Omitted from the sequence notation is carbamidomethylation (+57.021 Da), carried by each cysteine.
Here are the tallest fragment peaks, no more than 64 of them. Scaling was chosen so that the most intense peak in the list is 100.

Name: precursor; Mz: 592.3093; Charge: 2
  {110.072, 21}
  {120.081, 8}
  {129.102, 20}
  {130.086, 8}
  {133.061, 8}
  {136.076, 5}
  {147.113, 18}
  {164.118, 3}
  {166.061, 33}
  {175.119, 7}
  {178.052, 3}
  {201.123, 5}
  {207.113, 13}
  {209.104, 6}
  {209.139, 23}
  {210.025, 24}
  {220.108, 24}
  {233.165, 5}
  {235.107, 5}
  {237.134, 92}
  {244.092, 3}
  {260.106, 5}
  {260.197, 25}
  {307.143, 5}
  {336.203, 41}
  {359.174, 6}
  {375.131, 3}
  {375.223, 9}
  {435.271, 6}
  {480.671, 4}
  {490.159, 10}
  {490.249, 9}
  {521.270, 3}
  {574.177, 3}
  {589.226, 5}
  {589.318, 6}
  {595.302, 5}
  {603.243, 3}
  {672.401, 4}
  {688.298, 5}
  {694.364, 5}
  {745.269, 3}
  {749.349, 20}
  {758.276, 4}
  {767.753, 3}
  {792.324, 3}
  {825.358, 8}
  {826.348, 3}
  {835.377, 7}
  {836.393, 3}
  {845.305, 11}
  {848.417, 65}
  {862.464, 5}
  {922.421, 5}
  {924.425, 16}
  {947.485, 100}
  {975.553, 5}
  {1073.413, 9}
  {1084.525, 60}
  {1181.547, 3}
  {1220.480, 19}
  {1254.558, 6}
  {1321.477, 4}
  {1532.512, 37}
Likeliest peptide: VHVVCVDDLK - 0.99
PTMs: only the fixed ones
Chemical formula: C51H86N14O16S
Theoretical neutral mass: 1182.6067 Da
Precursor mass error: -2.2 ppm
Explained intensity: 58%
Bonds covered: 8 of 9
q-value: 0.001
Taxon: Acanthamoeba castellanii
Order not fixed by the main ion series: V1-H2
Fragment ions:
  {110.072, 21} <imm H>
  {120.081, 8} <n/a>
  {129.102, 20} <y1-H2O>
  {130.086, 8} <y1-NH3>
  {133.061, 8} <n/a>
  {136.076, 5} <n/a>
  {147.113, 18} <y1>
  {164.118, 3} <n/a>
  {166.061, 33} <n/a>
  {175.119, 7} <n/a>
  {178.052, 3} <n/a>
  {201.123, 5} <n/a>
  {207.113, 13} <n/a>
  {209.104, 6} <n/a>
  {209.139, 23} <a2>
  {210.025, 24} <n/a>
  {220.108, 24} <n/a>
  {233.165, 5} <n/a>
  {235.107, 5} <n/a>
  {237.134, 92} <b2>
  {244.092, 3} <n/a>
  {260.106, 5} <VC internal>
  {260.197, 25} <y2>
  {307.143, 5} <n/a>
  {336.203, 41} <b3>
  {359.174, 6} <VVC internal>
  {375.131, 3} <CVD internal>
  {375.223, 9} <y3>
  {435.271, 6} <b4>
  {480.671, 4} <n/a>
  {490.159, 10} <CVDD internal>
  {490.249, 9} <y4>
  {521.270, 3} <n/a>
  {574.177, 3} <n/a>
  {589.226, 5} <n/a>
  {589.318, 6} <y5>
  {595.302, 5} <b5>
  {603.243, 3} <n/a>
  {672.401, 4} <n/a>
  {688.298, 5} <n/a>
  {694.364, 5} <b6>
  {745.269, 3} <n/a>
  {749.349, 20} <y6>
  {758.276, 4} <n/a>
  {767.753, 3} <n/a>
  {792.324, 3} <n/a>
  {825.358, 8} <n/a>
  {826.348, 3} <n/a>
  {835.377, 7} <n/a>
  {836.393, 3} <n/a>
  {845.305, 11} <n/a>
  {848.417, 65} <y7>
  {862.464, 5} <n/a>
  {922.421, 5} <n/a>
  {924.425, 16} <b8>
  {947.485, 100} <y8>
  {975.553, 5} <n/a>
  {1073.413, 9} <n/a>
  {1084.525, 60} <n/a>
  {1181.547, 3} <n/a>
  {1220.480, 19} <n/a>
  {1254.558, 6} <n/a>
  {1321.477, 4} <n/a>
  {1532.512, 37} <n/a>

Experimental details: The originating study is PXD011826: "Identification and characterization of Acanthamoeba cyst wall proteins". Sample source (organism): Acanthamoeba castellanii str. Neff. Sample details: strain: Neff; material: purified mature cyst walls. Digestion protease: trypsin.